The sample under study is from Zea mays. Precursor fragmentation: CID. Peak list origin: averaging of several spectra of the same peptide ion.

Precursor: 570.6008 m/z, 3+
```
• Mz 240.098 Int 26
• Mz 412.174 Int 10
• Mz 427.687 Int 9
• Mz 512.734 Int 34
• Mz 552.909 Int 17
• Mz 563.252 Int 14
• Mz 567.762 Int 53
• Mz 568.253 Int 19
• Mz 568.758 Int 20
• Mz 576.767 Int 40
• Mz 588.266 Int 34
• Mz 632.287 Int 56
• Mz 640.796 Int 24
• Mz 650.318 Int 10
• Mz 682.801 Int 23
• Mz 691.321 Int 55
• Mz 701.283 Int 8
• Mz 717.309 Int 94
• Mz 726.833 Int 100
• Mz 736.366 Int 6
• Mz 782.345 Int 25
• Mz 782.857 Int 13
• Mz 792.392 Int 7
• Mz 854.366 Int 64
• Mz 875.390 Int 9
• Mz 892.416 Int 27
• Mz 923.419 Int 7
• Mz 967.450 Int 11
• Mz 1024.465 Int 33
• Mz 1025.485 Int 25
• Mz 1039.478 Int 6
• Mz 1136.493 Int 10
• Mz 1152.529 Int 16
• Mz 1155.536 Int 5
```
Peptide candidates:
* EQATQQGIHESYYR 99%
Matched intensity: 86%; Backbone bonds with an ion: 9 of 13; Residues the ladder does not order: E1-Q2, S11-R14
What each peak is:
m/z 726.833: y12++
m/z 717.309: y5
m/z 854.366: y6
m/z 632.287: y10-NH3++
m/z 691.321: y11++
m/z 567.762: y9-H2O++
m/z 576.767: y9++
m/z 588.266: y4
m/z 512.734: y8++
m/z 1024.465: y8
m/z 240.098: b2-H2O
m/z 782.345: y13-NH3++
m/z 1025.485: y8 13C
m/z 640.796: y10++
m/z 682.801: y11-NH3++
m/z 568.758: y9-NH3++ 13C
m/z 568.253: y9-NH3++
m/z 1152.529: y9
m/z 782.857: y13-NH3++ 13C
m/z 967.450: y7
m/z 412.174: b4-H2O
m/z 427.687: y6++